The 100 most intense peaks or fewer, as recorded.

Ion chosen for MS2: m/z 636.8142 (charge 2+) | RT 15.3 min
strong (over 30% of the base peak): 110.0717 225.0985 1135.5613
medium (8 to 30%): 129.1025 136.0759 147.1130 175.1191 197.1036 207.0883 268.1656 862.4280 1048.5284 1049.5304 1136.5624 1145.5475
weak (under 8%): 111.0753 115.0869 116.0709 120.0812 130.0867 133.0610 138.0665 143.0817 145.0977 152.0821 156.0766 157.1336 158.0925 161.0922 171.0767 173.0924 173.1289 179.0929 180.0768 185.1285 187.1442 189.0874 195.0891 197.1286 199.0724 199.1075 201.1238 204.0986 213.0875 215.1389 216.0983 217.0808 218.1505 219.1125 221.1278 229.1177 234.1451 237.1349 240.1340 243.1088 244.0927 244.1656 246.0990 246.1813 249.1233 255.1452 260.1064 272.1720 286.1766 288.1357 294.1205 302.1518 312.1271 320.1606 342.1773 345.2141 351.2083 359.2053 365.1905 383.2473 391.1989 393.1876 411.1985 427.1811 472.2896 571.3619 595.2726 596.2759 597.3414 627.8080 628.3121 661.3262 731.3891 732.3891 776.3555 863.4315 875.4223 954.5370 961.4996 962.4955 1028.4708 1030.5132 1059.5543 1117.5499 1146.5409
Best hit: HSSVMC(cam)VLSPR
Match probability: 99%
Alternatives: none found
Modified residues: carbamidomethylation on C6; Elemental formula: C52H89N17O16S2; Error: +1.9 ppm; Precursor neutral mass: 1271.614 Da
Peak annotations:
imm(H) 110.0717
imm(H) 13C 111.0753
y(1)-NH3 158.0925
LS-CO internal 173.1289
y(1) 175.1191
a(2) 197.1036
LS internal 201.1238
b(2)-H2O 207.0883
b(2) 225.0985
y(2)-NH3 255.1452
C(cam)V internal 260.1064
y(2) 272.1720
b(3)-H2O 294.1205
b(3) 312.1271
y(3)-NH3 342.1773
y(3) 359.2053
b(4)-H2O 393.1876
b(4) 411.1985
y(4) 472.2896
y(5) 571.3619
precursor-H2O²⁺ 627.8080
precursor-H2O²⁺ 13C 628.3121
y(6) 731.3891
y(6) 13C 732.3891
y(7) 862.4280
y(7) 13C 863.4315
y(8) 961.4996
y(8) 13C 962.4955
y(9)-H2O 1030.5132
y(9) 1048.5284
y(9) 13C 1049.5304
y(10)-H2O 1117.5499
y(10) 1135.5613
y(10) 13C 1136.5624

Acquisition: The peptides result from digestion with trypsin. The data come from Q Exactive.